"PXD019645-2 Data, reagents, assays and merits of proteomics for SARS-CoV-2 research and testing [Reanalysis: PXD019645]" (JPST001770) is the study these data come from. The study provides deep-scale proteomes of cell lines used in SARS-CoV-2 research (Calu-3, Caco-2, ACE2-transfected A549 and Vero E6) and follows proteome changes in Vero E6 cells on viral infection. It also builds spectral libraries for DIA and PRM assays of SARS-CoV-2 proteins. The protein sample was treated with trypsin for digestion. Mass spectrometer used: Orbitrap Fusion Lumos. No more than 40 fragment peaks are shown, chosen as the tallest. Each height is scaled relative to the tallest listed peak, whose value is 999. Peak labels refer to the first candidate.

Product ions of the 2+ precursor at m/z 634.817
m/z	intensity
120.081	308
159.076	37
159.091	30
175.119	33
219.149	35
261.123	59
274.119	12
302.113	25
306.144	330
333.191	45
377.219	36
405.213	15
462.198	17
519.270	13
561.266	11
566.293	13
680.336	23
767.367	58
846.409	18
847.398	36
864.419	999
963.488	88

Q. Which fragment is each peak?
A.
175.12	y1
566.29	y4
680.34	y5
767.37	y6
864.42	y7
963.49	y8
159.08	b2
306.14	b3
405.21	b4
846.41	y7-H2O
847.40	y7-NH3
377.22	a4
462.20	int(PSNY)
561.27	int(PSNYV)
120.08	immonium F

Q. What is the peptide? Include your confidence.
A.
- TGFVPSNYVER (99%)

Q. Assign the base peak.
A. The peak at m/z 864.419 comes from y7, that is, the last 7 residues (PSNYVER), charge 1+.